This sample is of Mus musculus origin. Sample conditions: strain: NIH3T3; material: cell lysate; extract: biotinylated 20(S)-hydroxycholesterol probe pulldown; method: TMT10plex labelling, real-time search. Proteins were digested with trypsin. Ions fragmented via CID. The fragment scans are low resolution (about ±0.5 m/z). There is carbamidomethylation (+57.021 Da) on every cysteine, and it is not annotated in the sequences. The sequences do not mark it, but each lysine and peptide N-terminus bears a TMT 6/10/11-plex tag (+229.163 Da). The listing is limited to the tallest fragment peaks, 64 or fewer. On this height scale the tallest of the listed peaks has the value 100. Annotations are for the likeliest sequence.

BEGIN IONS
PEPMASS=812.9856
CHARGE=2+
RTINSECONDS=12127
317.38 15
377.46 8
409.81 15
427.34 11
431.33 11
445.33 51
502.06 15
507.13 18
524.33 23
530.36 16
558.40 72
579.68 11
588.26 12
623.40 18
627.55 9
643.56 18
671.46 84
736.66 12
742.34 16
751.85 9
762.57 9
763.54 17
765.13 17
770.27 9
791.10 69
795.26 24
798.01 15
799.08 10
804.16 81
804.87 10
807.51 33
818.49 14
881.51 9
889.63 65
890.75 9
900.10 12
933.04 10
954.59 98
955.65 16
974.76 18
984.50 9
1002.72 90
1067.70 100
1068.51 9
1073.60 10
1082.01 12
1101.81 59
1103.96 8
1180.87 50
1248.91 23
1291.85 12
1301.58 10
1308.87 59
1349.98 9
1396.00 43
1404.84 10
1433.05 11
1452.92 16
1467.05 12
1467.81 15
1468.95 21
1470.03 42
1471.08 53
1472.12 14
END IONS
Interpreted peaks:
524.33: y4
623.40: y5
807.51: y7
954.59: y8
1067.70: y9
1180.87: y10
1308.87: y11
317.38: b1
445.33: b2
558.40: b3
671.46: b4
818.49: b5
889.63: b6
1002.72: b7
1101.81: b8
1248.91: b9
1349.98: b10
1291.85: y11-NH3
427.34: b2-H2O
530.36: a3
643.56: a4
804.16: precursor-H2O++
890.75: b6 13C
955.65: y8 13C
1068.51: y9 13C
Interpretation: SQILFALVFTTR
How sure: 95%
Other possibilities: nothing close
PTMs: only the fixed ones
Theoretical neutral mass: 1623.9551 Da
Intensity explained: 61%
Measured neutral mass: 1623.957 Da